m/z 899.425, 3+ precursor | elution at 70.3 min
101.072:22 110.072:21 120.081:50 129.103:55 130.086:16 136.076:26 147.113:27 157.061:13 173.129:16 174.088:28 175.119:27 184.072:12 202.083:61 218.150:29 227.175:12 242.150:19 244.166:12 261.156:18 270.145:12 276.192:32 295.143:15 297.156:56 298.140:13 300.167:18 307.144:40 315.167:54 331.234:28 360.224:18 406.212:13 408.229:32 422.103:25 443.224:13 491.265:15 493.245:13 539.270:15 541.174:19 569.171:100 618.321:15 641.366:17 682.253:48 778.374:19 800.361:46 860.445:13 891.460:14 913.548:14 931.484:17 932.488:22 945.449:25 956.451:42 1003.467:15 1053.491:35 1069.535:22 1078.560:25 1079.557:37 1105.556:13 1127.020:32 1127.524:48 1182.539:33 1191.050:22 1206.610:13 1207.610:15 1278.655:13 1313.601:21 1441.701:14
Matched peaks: y1 +K at 147.113, y2 +C[Carbamidomethyl] at 307.144, y3 +V at 406.212, y4 +S at 493.245, y7 +GSY at 800.361, y9 +GV at 956.451, y10 +I at 1069.535, y12 +ED at 1313.601, y13 +K at 1441.701, y17 2+ at 945.449, y19 2+ +TD at 1053.491, y20 2+ +F at 1127.020, y21 2+ +Q at 1191.050, b2 +NS at 202.083, b3 +I at 315.167, b4 +Q at 443.224, y1-H2O at 129.103, y1-NH3 at 130.086, y21-NH3 2+ at 1182.539, b2-H2O at 184.072, b3-H2O at 297.156, b3-NH3 at 298.140, a2 at 174.088, internal IQ at 242.150, immonium Q at 101.072, immonium F at 120.081, immonium Y at 136.076, y20 2+ 13C at 1127.524
Ranking:
1. NSIQFTDGYEVKEDIGVGSYSVC[Carbamidomethyl]K as its M+1 isotope - 90%
PTMs: carbamidomethylation on C23
Formula: C117H179N29O42S
Calculated mass: 2694.2483 Da
Matched intensity: 52%
Organism: Homo sapiens
Precursor neutral mass: 2695.253 Da (M+1 peak)
Stretches of unproven order: N1-S2, T6-D7, G8-V11, E13-D14, G16-V17, G18-Y20

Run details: The sample comes from Homo sapiens. Sample details: material: bladder tissue; method: LC-MS/MS, Q Exactive HF. Protein digestion was performed with trypsin. Ions fragmented via HCD.